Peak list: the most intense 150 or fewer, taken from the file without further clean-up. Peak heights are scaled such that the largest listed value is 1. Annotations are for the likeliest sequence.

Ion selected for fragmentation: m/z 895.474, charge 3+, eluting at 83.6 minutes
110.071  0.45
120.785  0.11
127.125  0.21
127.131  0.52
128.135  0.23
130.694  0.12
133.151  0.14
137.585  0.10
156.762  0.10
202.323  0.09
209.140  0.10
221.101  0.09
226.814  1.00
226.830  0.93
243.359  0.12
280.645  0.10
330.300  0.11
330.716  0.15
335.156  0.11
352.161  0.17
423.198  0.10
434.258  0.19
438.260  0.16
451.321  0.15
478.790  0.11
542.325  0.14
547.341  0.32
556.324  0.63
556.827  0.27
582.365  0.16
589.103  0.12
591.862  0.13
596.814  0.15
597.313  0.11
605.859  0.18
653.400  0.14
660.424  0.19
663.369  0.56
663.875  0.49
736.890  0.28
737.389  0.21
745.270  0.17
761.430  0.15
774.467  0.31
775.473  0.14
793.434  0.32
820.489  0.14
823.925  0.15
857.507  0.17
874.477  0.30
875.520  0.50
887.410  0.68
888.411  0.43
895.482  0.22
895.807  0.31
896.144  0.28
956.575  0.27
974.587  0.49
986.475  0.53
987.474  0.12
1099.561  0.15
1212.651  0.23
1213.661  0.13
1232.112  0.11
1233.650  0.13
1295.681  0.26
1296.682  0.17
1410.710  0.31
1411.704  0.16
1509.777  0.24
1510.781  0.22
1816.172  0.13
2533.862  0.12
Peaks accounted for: 887.410 y7; 986.475 y8; 1099.561 y9; 1212.651 y10; 434.258 b1; 547.341 b2; 660.424 b3; 774.467 b4; 875.520 b5; 974.587 b6; 556.324 b7++; 605.859 b8++; 663.369 b9++; 736.890 b10++; 793.434 b11++; 1295.681 y11-CH4SO; 1410.710 y12-CH4SO; 1509.777 y13-CH4SO; 857.507 b5-H2O; 956.575 b6-H2O; 895.482 precursor+++; 352.161 internal-HVD; 110.071 immonium H; 127.125 tag reporter; 127.131 tag reporter; 128.135 tag reporter; 133.151 tag reporter; 556.827 b7++ iso1; 663.875 b9++ iso1; 737.389 b10++ iso1; 775.473 b4 iso1; 888.411 y7 iso1; 987.474 y8 iso1; 1213.661 y10 iso1; 1296.682 y11-CH4SO iso1; 1411.704 y12-CH4SO iso1; 1510.781 y13-CH4SO iso1
Plausible peptides:
- (+304.21)-Q(+0.98)LINTVHVDM(+15.99)LIVPLRDEEE, 99%
Modifications: a TMTpro tag on the N-terminus, deamidation on Q1 and oxidation on M10 | Calculated mass: 2683.4063 Da | Explained intensity: 62% | Bond coverage: 13 of 19 | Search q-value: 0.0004 | Precursor neutral mass: 2683.400 Da | Order not shown by the fragments: P14-E20

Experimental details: The peptides come from proteins digested with trypsin. Instrument = Orbitrap Fusion Lumos.